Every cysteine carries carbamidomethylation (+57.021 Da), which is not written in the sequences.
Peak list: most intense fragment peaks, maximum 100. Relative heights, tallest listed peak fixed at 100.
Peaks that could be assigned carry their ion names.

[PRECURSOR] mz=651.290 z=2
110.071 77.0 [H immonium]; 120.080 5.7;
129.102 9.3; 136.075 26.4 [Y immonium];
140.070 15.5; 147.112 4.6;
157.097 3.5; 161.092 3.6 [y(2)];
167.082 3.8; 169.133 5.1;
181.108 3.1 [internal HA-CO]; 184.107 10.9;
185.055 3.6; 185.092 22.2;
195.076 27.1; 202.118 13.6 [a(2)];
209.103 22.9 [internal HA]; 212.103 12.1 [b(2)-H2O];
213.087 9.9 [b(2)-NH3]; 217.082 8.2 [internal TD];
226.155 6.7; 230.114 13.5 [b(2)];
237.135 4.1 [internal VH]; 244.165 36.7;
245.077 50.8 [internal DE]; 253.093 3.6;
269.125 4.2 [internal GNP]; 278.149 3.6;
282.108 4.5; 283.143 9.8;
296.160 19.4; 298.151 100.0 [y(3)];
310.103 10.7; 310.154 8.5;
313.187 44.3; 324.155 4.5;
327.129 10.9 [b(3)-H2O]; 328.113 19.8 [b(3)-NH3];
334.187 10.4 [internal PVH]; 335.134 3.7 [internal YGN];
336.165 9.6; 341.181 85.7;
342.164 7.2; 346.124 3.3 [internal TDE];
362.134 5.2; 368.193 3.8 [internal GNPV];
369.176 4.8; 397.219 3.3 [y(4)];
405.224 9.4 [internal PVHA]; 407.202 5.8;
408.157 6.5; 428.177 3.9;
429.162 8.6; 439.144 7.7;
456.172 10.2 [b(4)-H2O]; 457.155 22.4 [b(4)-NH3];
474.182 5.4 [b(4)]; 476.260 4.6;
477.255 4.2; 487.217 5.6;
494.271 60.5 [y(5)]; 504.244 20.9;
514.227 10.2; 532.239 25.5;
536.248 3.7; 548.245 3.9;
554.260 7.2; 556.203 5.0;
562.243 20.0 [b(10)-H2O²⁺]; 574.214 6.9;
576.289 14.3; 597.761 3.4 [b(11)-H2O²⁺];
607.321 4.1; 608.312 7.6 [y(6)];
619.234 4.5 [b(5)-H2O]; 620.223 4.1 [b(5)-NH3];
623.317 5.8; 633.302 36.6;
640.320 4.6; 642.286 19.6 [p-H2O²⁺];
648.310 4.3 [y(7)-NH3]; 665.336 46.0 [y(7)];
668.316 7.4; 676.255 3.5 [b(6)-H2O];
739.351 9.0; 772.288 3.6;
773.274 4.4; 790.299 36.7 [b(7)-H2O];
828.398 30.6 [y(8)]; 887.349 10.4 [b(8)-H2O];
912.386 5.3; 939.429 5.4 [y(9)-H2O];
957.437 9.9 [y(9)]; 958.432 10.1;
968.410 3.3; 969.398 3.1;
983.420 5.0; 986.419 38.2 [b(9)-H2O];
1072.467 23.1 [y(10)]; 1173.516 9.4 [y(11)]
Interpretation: QTDEYGNPVHAA [near certain, 99%]
Chemical formula: C55H80N16O21
Monoisotopic mass: 1300.5684 Da
Share of listed intensity explained: 56%
Bonds covered: 10 of 11
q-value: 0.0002
Termini: one end was not made by the enzyme

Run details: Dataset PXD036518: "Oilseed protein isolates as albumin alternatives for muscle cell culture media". Sample conditions: organism: Glycine max; material: soybean protein isolate; extract: alkaline extraction, acid precipitation, soluble at pH 7.2, ultrafiltration 3 kDa. The protease here was trypsin. Which instrument and fragmentation? Orbitrap Exploris 480 and HCD.